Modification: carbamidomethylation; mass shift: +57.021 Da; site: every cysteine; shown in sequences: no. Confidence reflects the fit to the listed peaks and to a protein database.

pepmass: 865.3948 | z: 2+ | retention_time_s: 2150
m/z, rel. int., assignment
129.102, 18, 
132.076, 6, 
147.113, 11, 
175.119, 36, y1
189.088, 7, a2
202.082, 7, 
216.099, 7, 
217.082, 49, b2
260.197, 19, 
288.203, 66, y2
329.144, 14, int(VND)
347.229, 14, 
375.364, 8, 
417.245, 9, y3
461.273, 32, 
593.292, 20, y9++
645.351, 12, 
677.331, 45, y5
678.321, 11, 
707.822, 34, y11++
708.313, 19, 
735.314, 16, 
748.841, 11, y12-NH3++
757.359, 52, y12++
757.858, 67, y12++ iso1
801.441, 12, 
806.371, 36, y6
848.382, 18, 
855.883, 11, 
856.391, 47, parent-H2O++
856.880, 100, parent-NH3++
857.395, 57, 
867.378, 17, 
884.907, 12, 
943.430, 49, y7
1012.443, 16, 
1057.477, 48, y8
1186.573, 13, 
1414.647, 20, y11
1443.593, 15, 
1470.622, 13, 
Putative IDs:
1. SEVNDKNHEMEEIR | 99%
Mods: none
Chemical formula: C69H112N22O28S
Theoretical neutral mass: 1728.7737 Da
Mass error: +0.8 ppm

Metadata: Origin (species): Homo sapiens. The protease here was trypsin. Fragmented by HCD.